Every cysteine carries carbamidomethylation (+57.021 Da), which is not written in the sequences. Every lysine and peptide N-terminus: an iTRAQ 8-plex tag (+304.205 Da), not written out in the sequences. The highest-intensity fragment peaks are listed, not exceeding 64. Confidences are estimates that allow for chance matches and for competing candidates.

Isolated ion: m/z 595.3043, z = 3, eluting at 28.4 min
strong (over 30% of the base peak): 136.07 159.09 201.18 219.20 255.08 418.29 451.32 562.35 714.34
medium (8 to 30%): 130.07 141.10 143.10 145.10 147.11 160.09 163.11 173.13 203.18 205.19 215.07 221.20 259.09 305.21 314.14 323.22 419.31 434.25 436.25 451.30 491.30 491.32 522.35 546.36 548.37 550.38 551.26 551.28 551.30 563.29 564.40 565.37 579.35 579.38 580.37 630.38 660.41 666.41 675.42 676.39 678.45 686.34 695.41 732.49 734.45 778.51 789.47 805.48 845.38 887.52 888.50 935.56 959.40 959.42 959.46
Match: MDYMNFVQK [high, 99%]
Molecular formula: C66[13C]14H126N18[15N]2O21S2
Calculated monoisotopic mass: 1782.9258 Da
Error: -19.5 ppm
Share of listed intensity explained: 28%
Protein: Glucose-1-phosphate adenylyltransferase (Ahy_A07g034486, A0A445CBZ6)
Observed mass: 1782.891 Da
Residues the ladder does not order: none
Fragment assignments:
451.32  y1
579.38  y2
678.45  y3
436.25  b1
551.28  b2
714.34  b3
845.38  b4
959.42  b5
562.35  y2-17
686.34  a3
136.07  imm(Y)
305.21  intact tag

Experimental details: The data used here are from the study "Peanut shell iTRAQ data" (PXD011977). organism=Arachis hypogaea. Recorded for this sample: run type: fraction series; material: shell; extract: high-pH reversed-phase peptide fraction; itraq channels: mixed treatment conditions. The proteins had been digested by trypsin. Mass spectrometer: TripleTOF 5600.